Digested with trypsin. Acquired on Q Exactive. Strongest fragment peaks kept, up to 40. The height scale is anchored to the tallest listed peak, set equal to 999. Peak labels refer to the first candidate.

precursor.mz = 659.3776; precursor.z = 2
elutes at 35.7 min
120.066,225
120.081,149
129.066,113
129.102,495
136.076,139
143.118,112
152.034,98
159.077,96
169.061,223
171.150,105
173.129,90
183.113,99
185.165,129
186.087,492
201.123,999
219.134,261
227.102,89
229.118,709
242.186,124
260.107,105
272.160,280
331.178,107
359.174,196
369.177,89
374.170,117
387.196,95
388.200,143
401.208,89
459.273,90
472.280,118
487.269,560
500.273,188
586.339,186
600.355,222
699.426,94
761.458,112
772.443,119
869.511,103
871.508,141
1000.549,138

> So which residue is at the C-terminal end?
Threonine [T].

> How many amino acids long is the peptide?
13 residues in total.

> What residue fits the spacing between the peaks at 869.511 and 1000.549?
The interval measures 131.038 and matches methionine (M), residue mass 131.040.

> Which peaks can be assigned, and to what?
y1 +T at 120.07; y2 +V at 219.13; b2 +VE at 229.12; b5 +TGI at 500.27; b9 at 869.51; b10 +M at 1000.55; b4-H2O at 369.18; a2 at 201.12; a5 at 472.28; int(AGM) at 260.11; int(TGI) at 272.16; int(AGMV) at 359.17; int(KAGM) at 388.20

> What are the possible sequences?
VETGIIKAGMVVT - 99%